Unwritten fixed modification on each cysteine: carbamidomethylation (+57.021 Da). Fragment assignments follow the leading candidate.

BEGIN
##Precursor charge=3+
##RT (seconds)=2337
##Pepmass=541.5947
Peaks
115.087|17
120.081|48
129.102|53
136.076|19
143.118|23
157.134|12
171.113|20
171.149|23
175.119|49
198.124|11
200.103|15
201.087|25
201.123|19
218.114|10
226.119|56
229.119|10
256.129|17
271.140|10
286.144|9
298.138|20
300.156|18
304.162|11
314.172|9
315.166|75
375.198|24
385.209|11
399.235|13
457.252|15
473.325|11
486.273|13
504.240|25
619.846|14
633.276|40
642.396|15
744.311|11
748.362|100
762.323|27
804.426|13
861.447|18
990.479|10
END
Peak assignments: y1 +R = 175.119, y2 +E = 304.162, y3 +A = 375.198, y4 +E = 504.240, y5 +E = 633.276, y6 +E = 762.323, b3 +RLE = 399.235, b4 +S = 486.273, b6 +FD = 748.362, b7 +L = 861.447, b8 +E = 990.479, y6-H2O = 744.311, internal EA = 201.087, internal DL-CO = 201.123, internal DL = 229.119, immonium F = 120.081
Candidate: RLESFDLEEEAER, 99%
Modifications: none
Mass error: +2.4 ppm
Bonds covered: 9 of 12
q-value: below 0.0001
Precursor neutral mass: 1621.762 Da
Order taken from the database: R1-E3, F5-D6

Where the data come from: The material is from Streptomyces peucetius subsp. caesius. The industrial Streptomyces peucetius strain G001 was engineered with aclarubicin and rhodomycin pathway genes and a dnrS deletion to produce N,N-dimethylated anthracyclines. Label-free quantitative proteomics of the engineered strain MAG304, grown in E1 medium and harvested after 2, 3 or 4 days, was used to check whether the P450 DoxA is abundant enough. Digestion of the proteins employed trypsin. The mass spectrometer used was Q Exactive HF, with HCD as the fragmentation method.